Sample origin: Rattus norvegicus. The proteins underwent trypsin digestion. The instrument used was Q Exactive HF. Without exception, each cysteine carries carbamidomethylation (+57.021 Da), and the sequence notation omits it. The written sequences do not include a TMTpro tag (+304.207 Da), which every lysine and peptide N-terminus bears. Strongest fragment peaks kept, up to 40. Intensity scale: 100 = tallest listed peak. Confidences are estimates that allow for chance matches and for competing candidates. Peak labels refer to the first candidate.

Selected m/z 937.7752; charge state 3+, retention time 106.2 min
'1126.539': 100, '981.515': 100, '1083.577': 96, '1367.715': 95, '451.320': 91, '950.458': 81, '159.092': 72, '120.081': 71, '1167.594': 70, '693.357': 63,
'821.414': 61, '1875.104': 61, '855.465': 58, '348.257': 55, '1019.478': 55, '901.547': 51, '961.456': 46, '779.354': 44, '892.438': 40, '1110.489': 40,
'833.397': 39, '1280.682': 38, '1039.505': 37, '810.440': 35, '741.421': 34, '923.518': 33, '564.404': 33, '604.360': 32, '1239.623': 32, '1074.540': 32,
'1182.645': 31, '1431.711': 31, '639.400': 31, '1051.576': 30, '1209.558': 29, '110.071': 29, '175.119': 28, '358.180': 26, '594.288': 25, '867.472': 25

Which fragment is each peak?
120.081: F immonium | 175.119: y1 | 594.288: b2 | 693.357: b3 | 779.354: y7 | 821.414: b4 | 892.438: y8 | 950.458: b5 | 1039.505: y9 | 1110.489: b6 | 1126.539: y10 | 1209.558: b7 | 1239.623: y11

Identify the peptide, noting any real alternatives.
#1 ECVQECVSEFISFITSEASER, 0.99

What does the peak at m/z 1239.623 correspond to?
The ion observed at m/z 1239.623 is y11. It represents the last 11 residues (ISFITSEASER), charge 1+.

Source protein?
Nuclear transcription factor Y subunit beta (Nfyb, P63140), residues 84 to 104 (not unique: other genes encoding it, 1).